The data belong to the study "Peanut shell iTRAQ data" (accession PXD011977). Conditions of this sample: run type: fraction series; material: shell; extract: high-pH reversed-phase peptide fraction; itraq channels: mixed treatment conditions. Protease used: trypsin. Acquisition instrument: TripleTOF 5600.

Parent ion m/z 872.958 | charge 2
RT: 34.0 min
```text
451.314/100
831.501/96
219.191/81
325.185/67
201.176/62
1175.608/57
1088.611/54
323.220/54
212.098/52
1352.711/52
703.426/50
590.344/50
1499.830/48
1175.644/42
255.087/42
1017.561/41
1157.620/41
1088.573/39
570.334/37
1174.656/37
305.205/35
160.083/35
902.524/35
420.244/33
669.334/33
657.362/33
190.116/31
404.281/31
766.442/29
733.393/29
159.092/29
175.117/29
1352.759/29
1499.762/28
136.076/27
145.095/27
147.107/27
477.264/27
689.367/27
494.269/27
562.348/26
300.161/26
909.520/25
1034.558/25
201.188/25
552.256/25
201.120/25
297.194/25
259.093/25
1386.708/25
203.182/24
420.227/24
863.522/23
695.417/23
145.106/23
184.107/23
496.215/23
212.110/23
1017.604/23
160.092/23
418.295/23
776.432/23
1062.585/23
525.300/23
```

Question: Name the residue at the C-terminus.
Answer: N, asparagine.

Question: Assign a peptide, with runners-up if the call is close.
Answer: (+304.21)-DGLLQAN(+0.98)ASPNLLN (0.99)

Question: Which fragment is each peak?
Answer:
b5 831.501
b9 1175.608
b4 703.426
b3 590.344
b12 1499.830
b7 1017.561
b9-H2O 1157.620
b8 1088.573
y5 570.334
b6 902.524
b1 420.244
y6 657.362
b2 477.264
a3 562.348
b11 1386.708

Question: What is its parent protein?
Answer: Band 7 domain-containing protein (Ahy_A04g017727, A0A445DBZ0), residues 631 to 644.

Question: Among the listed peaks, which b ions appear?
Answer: b1, b2, b3, b4, b5, b6, b7, b8, b9, b11 and b12.

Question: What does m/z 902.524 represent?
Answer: The ion observed at m/z 902.524 is b6. It represents the first 6 residues (DGLLQA), charge 1+.